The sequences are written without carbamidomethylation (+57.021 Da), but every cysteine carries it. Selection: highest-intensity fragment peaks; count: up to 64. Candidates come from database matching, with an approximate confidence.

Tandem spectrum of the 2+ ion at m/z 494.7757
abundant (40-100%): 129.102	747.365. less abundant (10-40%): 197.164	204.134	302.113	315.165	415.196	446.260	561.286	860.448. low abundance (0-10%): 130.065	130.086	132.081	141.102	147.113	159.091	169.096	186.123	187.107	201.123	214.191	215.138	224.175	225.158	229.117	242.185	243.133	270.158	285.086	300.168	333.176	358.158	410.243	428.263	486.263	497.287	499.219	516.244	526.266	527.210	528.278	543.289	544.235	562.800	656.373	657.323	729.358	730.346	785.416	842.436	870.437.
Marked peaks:
y1 +K: 147.11
y2 +G: 204.13
y3 +E: 333.18
y4 +L: 446.26
y5 +D: 561.29
y6 +W: 747.37
y7 +I: 860.45
b2 +KI: 242.19
b3 +W: 428.26
b4 +D: 543.29
b5 +L: 656.37
b6 +E: 785.42
b7 +G: 842.44
y1-H2O: 129.10
y1-NH3: 130.09
y2-H2O: 186.12
y2-NH3: 187.11
y3-H2O: 315.17
y6-H2O: 729.36
b2-H2O: 224.18
b2-NH3: 225.16
b4-NH3: 526.27
a2: 214.19
parent-NH3 2+: 486.26
internal-DL-CO: 201.12
internal-LE-CO: 215.14
internal-DL: 229.12
internal-LE: 243.13
internal-IW: 300.17
internal-WD: 302.11
internal-DLE: 358.16
internal-IWD: 415.20
internal-IWDL: 528.28
internal-WDLE: 544.24
W immonium: 159.09
Best candidate: KIWDLEGK
Probability: 99%
Competing matches: -
PTMs: none | Calculated mass: 987.5389 Da | Precursor mass error: -2.1 ppm | Share of listed intensity explained: 89% | Backbone bonds with an ion: 7 of 7 | Protein: Small ribosomal subunit protein RACK1 (RACK1, P63244) | Species: Homo sapiens | Measured neutral mass: 987.537 Da

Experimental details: Taxon: Homo sapiens. For these spectra the fragmentation method was HCD.